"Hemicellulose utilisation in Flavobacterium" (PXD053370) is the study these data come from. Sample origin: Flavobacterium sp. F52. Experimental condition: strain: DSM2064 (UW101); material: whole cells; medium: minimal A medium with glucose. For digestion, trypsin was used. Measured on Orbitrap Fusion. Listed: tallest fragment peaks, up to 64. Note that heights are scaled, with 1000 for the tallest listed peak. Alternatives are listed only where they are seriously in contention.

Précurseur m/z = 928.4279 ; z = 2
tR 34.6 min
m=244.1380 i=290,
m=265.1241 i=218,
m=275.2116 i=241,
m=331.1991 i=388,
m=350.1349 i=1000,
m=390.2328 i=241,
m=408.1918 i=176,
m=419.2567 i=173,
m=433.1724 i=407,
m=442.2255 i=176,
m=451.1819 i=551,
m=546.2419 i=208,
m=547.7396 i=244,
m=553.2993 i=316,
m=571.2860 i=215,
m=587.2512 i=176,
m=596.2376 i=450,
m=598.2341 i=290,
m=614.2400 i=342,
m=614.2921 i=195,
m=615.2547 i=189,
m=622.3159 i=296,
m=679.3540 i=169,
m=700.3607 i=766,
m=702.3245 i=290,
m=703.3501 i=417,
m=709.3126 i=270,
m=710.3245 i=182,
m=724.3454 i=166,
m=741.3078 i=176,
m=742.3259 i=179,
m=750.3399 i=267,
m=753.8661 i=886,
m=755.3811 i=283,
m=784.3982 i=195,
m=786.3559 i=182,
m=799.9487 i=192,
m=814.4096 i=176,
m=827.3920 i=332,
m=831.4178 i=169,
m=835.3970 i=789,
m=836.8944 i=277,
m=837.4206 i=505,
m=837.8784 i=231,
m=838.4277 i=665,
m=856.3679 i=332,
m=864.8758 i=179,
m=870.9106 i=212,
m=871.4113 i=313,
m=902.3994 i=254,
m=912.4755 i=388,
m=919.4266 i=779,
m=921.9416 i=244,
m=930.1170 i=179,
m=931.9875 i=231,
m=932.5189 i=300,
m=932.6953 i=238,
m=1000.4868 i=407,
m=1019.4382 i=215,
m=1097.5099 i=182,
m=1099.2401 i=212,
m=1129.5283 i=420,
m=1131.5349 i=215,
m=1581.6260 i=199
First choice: DAYTYLEYHFYDKK
Probability correct: 0.99
PTMs: none
Formula: C89H118N18O26
Calculated mass: 1854.8465 Da
Precursor error: -2.8 ppm
Explained intensity: 50%
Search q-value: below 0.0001
Measured neutral mass: 1854.841 Da
Residues the ladder does not order: none
Explained peaks:
m=244.1380 i=290 ?,
m=265.1241 i=218 ?,
m=275.2116 i=241 y2,
m=331.1991 i=388 ?,
m=350.1349 i=1000 b3,
m=390.2328 i=241 y3,
m=408.1918 i=176 ?,
m=419.2567 i=173 ?,
m=433.1724 i=407 b4-H2O,
m=442.2255 i=176 ?,
m=451.1819 i=551 b4,
m=546.2419 i=208 ?,
m=547.7396 i=244 ?,
m=553.2993 i=316 y4,
m=571.2860 i=215 ?,
m=587.2512 i=176 ?,
m=596.2376 i=450 b5-H2O,
m=598.2341 i=290 ?,
m=614.2400 i=342 b5,
m=614.2921 i=195 ?,
m=615.2547 i=189 ?,
m=622.3159 i=296 ?,
m=679.3540 i=169 ?,
m=700.3607 i=766 y5,
m=702.3245 i=290 ?,
m=703.3501 i=417 y10++,
m=709.3126 i=270 b6-H2O,
m=710.3245 i=182 ?,
m=724.3454 i=166 ?,
m=741.3078 i=176 ?,
m=742.3259 i=179 ?,
m=750.3399 i=267 ?,
m=753.8661 i=886 y11++,
m=755.3811 i=283 ?,
m=784.3982 i=195 ?,
m=786.3559 i=182 ?,
m=799.9487 i=192 ?,
m=814.4096 i=176 ?,
m=827.3920 i=332 ?,
m=831.4178 i=169 ?,
m=835.3970 i=789 y12++,
m=836.8944 i=277 ?,
m=837.4206 i=505 y6,
m=837.8784 i=231 ?,
m=838.4277 i=665 ?,
m=856.3679 i=332 b7,
m=864.8758 i=179 ?,
m=870.9106 i=212 y13++,
m=871.4113 i=313 y13++ isotope,
m=902.3994 i=254 ?,
m=912.4755 i=388 ?,
m=919.4266 i=779 p-H2O++,
m=921.9416 i=244 ?,
m=930.1170 i=179 ?,
m=931.9875 i=231 ?,
m=932.5189 i=300 ?,
m=932.6953 i=238 ?,
m=1000.4868 i=407 y7,
m=1019.4382 i=215 b8,
m=1097.5099 i=182 ?,
m=1099.2401 i=212 ?,
m=1129.5283 i=420 y8,
m=1131.5349 i=215 ?,
m=1581.6260 i=199 b12